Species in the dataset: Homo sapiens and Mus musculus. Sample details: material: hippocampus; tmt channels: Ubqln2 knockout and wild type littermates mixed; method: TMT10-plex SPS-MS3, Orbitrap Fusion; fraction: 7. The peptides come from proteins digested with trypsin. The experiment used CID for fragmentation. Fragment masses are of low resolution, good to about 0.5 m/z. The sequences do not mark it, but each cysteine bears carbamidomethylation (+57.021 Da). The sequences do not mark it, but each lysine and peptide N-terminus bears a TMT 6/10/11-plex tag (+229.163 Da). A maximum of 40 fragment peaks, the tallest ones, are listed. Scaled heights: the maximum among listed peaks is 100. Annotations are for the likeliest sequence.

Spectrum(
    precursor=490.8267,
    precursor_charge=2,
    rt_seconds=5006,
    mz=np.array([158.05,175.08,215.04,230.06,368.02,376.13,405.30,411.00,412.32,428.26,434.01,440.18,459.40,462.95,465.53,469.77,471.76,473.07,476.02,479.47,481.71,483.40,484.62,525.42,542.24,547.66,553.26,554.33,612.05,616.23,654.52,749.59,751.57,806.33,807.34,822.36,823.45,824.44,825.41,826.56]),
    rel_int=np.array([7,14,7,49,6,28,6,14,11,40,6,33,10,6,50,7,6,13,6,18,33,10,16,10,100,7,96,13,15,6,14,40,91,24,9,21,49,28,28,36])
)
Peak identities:
b3	553.26
b5	749.59
y4	428.26
precursor-H2O 2+	481.71
b2	440.18
b6	806.33
y1	175.08
y6	654.52
b3 iso1	554.33
a2	412.32
a3	525.42
b6 iso1	807.34
y2-NH3	215.04
y1-NH3	158.05
Assignment: PLLPVGR
Reliability: good
Runners-up: PILPVGR [speculative]
Leucine and isoleucine cannot be told apart here.
Modified residues: only the fixed ones | Chemical formula: C43[13C]4H82N11[15N]O10 | Precursor mass error: +0.7 ppm | Explained intensity: 36% | Cleavages seen: 5 of 6 | Measured neutral mass: 979.639 Da